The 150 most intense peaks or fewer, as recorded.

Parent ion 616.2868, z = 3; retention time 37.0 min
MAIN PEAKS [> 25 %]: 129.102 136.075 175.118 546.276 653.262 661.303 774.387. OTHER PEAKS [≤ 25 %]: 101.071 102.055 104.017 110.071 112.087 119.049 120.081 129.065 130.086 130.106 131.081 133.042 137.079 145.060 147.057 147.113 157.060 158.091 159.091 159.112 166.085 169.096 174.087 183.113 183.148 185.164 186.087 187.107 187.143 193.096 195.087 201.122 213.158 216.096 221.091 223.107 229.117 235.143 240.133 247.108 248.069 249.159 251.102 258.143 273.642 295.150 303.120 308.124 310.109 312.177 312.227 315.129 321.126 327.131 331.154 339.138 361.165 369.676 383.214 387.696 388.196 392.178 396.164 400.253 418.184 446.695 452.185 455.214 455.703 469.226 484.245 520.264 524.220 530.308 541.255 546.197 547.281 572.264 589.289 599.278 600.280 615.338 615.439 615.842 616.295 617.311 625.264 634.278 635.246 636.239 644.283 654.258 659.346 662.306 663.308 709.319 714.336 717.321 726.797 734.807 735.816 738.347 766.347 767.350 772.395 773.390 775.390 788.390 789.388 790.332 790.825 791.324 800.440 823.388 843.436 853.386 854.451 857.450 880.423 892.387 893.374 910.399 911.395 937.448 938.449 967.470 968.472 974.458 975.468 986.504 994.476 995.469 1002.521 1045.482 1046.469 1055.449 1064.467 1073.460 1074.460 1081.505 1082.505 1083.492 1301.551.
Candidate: NSHGQEISGYIDYAHR - very strong
Modified residues: none | Calculated monoisotopic mass: 1845.8394 Da | Explained intensity: 65% | Species: Homo sapiens | Observed mass: 1845.839 Da
Fragment ions:
m/z 101.071: immonium Q
m/z 102.055: immonium E
m/z 110.071: immonium H
m/z 112.087: immonium R-NH3
m/z 136.075: immonium Y
m/z 137.079: immonium Y M+1
m/z 145.060: SG internal
m/z 158.091: y1-NH3
m/z 174.087: a2
m/z 175.118: y1
m/z 183.113: IS-H2O internal
m/z 186.087: GQ internal
m/z 193.096: GY-CO internal
m/z 195.087: HG internal
m/z 201.122: IS internal
m/z 221.091: GY internal
m/z 229.117: ID internal
m/z 240.133: ISG-H2O internal
m/z 258.143: ISG internal
m/z 273.642: y4++
m/z 295.150: y2-NH3
m/z 308.124: SGY internal
m/z 312.177: y2
m/z 315.129: GQE internal
m/z 321.126: b3-H2O
m/z 327.131: b6++
m/z 331.154: y5++
m/z 339.138: b3
m/z 383.214: y3
m/z 387.696: y6++
m/z 388.196: y6++ M+1
m/z 392.178: YID internal
m/z 396.164: b4
m/z 418.184: b8-H2O++
m/z 446.695: b9-H2O++
m/z 452.185: HGQE internal
m/z 455.703: b9++
m/z 469.226: y7++
m/z 524.220: b5
m/z 541.255: y9++
m/z 546.276: y4
m/z 547.281: y4 M+1
m/z 589.289: y10-NH3++
m/z 625.264: a6
m/z 635.246: b6-H2O
m/z 636.239: b6-NH3
m/z 653.262: b6
m/z 661.303: y5
m/z 662.306: y5 M+1
m/z 663.308: y5 M+2
m/z 738.347: a7
m/z 766.347: b7
m/z 767.350: b7 M+1
m/z 774.387: y6
m/z 775.390: y6 M+1
m/z 823.388: y14++
m/z 892.387: b9-H2O
m/z 893.374: b9-NH3
m/z 910.399: b9
m/z 911.395: b9 M+1
m/z 937.448: y7
m/z 938.449: y7 M+1
m/z 994.476: y8
m/z 1055.449: b10-H2O
m/z 1064.467: y9-NH3
m/z 1073.460: b10
m/z 1074.460: b10 M+1
m/z 1081.505: y9
m/z 1082.505: y9 M+1

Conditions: The sample analysed here came from Homo sapiens. The digestion used trypsin. Fragmentation was carried out by HCD.